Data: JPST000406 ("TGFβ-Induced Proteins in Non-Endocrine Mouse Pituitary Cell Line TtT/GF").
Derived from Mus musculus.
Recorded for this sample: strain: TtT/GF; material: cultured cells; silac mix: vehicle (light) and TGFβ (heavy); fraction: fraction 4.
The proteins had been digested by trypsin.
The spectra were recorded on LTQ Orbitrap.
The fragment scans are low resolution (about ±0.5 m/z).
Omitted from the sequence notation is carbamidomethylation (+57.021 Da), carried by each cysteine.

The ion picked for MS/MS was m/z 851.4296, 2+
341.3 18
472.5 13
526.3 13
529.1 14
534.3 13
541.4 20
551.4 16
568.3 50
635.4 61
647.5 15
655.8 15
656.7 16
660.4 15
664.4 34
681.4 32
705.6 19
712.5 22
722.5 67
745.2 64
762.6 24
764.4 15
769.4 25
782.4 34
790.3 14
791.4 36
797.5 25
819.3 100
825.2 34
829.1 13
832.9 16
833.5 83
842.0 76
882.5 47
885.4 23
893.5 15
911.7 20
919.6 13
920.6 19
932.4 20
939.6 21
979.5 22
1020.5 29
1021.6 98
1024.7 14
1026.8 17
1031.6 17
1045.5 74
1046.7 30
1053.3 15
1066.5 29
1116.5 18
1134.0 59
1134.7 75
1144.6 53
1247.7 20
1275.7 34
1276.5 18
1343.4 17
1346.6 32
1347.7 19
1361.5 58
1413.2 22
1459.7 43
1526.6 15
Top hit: VINQILTEM(+15.99)DGMSTK(+6.02), 65%; or VINQILTEMDGM(+15.99)STK(+6.02), 30%
The site of the modification is ambiguous.
Protein: Transitional endoplasmic reticulum ATPase (Vcp, Q01853) | Protein positions: 600-614 | Taxon: Mus musculus | Precursor neutral mass: 1700.845 Da
Labelled peaks under the best match: 341.3 y3 +STK(+6.02), 529.1 y5 +GM, 791.4 y7 +M(+15.99)D, 1021.6 y9 +TE, 1134.7 y10 +L, 1247.7 y11 +I, 745.2 y13 2+ +NQ, 568.3 b5, 681.4 b6 +L, 782.4 b7 +T, 911.7 b8 +E, 1361.5 b12, 1116.5 y10-H2O, 551.4 b5-NH3, 664.4 b6-NH3, 764.4 b7-H2O, 893.5 b8-H2O, 1343.4 b12-H2O, 842.0 p-H2O 2+